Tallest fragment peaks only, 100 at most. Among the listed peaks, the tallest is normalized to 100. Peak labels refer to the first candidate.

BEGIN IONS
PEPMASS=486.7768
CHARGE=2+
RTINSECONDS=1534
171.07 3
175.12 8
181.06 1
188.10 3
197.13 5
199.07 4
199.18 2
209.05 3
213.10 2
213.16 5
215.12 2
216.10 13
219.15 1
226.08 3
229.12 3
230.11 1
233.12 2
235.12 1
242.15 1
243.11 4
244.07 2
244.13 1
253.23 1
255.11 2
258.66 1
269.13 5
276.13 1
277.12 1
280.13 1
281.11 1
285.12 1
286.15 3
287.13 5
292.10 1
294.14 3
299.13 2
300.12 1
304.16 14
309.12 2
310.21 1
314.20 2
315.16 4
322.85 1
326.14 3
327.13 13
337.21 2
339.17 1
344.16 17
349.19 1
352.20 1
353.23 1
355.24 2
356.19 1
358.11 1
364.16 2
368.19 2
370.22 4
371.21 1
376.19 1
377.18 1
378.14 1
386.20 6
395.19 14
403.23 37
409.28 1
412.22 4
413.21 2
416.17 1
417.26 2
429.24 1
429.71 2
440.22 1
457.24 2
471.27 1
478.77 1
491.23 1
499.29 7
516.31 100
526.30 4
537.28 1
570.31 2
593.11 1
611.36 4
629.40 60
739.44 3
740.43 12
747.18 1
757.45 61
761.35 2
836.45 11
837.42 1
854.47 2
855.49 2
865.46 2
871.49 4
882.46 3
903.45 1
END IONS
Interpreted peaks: {"175.12": "y1 +R", "304.16": "y2 +E", "403.23": "y3 +V", "516.31": "y4 +L", "258.66": "y4^2", "629.40": "y5 +I", "757.45": "y6 +Q", "871.49": "y7 +N", "216.10": "b2 +TN", "344.16": "b3 +Q", "457.24": "b4 +I", "286.15": "y2-H2O", "287.13": "y2-NH3", "386.20": "y3-NH3", "499.29": "y4-NH3", "739.44": "y6-H2O", "740.43": "y6-NH3", "370.22": "y6-H2O^2", "854.47": "y7-NH3", "199.07": "b2-NH3", "326.14": "b3-H2O", "327.13": "b3-NH3", "188.10": "a2", "429.24": "a4", "242.15": "QI internal", "243.11": "NQ internal", "356.19": "NQI internal"}
Match: TNQILVER (confidence 0.99)
Precursor error: -1.0 ppm
Cleavages seen: 7 of 7
Protein match: Carbamoyl-phosphate synthase [ammonia], mitochondrial (Cps1, P07756)
Location: 617-624
Organism: Rattus norvegicus
Neutral mass: 971.539 Da
Order not fixed by the main ion series: none

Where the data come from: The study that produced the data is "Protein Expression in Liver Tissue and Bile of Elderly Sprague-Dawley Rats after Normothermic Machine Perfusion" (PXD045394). Sample: Rattus norvegicus. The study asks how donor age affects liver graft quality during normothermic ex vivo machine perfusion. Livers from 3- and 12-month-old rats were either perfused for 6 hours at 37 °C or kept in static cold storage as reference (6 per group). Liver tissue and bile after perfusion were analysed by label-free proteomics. Conditions of this sample: strain: Sprague-Dawley; material: liver tissue. The proteins were cleaved with trypsin. MS used: impact II.